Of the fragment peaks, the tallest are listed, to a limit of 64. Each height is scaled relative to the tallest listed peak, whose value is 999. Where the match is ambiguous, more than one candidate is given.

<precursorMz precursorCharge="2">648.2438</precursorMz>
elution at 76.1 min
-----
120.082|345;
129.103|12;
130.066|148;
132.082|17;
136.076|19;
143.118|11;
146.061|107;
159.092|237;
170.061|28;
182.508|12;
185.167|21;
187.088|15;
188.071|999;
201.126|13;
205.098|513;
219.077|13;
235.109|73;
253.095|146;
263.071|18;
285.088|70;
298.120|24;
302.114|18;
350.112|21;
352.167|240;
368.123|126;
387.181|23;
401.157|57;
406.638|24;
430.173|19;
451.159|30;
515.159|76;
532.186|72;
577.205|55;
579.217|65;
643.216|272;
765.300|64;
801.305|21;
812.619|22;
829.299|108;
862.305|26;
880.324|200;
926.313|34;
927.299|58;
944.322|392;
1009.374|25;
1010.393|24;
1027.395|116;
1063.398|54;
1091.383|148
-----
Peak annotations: {"205.098": "y1", "352.167": "y2", "253.095": "b2", "368.123": "b3", "515.159": "b4", "643.216": "b5", "829.299": "b6", "944.322": "b7", "1091.383": "b8", "187.088": "y1-H2O", "350.112": "b3-H2O", "451.159": "b4-CH4SO", "579.217": "b5-CH4SO", "765.300": "b6-CH4SO", "406.638": "b6-NH3^2", "880.324": "b7-CH4SO", "926.313": "b7-H2O", "927.299": "b7-NH3", "1027.395": "b8-CH4SO", "801.305": "a6", "1063.398": "a8", "263.071": "internal DM[Oxidation]", "302.114": "internal WD", "430.173": "internal QWD", "120.082": "imm F", "159.092": "imm W"}
Ranking:
- DHDM[Oxidation]QWDFW [99%]
PTMs: oxidation on M4 | Formula: C59H70N14O18S | Calculated mass: 1294.4713 Da | Mass error: +1.3 ppm | Explained intensity: 64% | Cleavages seen: 7 of 8 | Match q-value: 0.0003 | Neutral mass: 1294.473 Da | Cleavage: one end was not made by the enzyme

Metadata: The proteins were cleaved with trypsin. MS2 spectra: HCD, acquired on Q Exactive.